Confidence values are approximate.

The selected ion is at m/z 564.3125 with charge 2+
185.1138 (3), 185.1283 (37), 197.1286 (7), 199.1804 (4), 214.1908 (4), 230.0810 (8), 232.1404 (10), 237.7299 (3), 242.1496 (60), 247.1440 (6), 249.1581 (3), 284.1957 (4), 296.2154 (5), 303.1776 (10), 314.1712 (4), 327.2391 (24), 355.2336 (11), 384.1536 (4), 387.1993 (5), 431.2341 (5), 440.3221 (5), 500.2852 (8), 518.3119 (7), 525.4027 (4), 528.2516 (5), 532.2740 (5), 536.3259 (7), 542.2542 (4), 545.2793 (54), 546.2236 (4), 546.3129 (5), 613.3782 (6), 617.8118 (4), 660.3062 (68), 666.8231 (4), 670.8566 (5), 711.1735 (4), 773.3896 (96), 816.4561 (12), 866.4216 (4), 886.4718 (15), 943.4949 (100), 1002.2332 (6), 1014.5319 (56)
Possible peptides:
* IAGLLDNQAGR 99%
Modified residues: none
Molecular formula: C47H82N16O16
Calculated monoisotopic mass: 1126.6095 Da
Error: +0.9 ppm
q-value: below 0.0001
Source protein: tRNA(Ile)-lysidine synthase (tilS, Q8KC15)
Species: Chlorobaculum tepidum
Precursor neutral mass: 1126.610 Da
Peak annotations: b2 = 185.13, y2 = 232.14, b3 = 242.15, int. GLL = 284.20, y3 = 303.18, a4 = 327.24, b4 = 355.23, y7^2 = 387.20, y4 = 431.23, y5-17 = 528.25, y5 = 545.28, y6 = 660.31, y7 = 773.39, y8 = 886.47, y9 = 943.49, y10 = 1014.53

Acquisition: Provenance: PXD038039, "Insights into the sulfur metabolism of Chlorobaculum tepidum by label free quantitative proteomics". Organism(s): Chlorobaculum tepidum TLS. Digestion: trypsin. Fragmentation | HCD.